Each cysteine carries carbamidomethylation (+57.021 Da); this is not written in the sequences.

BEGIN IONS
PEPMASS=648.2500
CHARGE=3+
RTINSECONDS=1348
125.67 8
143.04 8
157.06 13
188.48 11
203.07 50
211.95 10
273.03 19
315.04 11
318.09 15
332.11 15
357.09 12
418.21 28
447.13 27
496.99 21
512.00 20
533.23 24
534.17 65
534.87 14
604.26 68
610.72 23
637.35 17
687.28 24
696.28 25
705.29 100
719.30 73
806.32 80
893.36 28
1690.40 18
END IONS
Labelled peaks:
* 418.21 = y3 +QRD
* 533.23 = y4 +D
* 604.26 = y5 +A
* 719.30 = y6 +D
* 806.32 = y7 +S
* 893.36 = y8 +S
* 705.29 = y14^2
* 203.07 = b2 +SD
* 318.09 = b3 +D
* 447.13 = b4 +E
* 534.17 = b5 +S
* 696.28 = y14-H2O^2
* 332.11 = internal DES
What it could be:
  SDDESPSTSSGSSDADQRD 99%
Modifications: none | Chemical formula: C71H111N23O41 | Bond coverage: 10 of 18 | Protein: Ubiquitin-conjugating enzyme E2 E3 (UBE2E3, Q969T4) | Residues: 8-26 | Taxon: Homo sapiens | Stretches of unproven order: S1-D2, P6-G11, Q17-D19

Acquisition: The sample was taken from Homo sapiens. Dissociation method: HCD.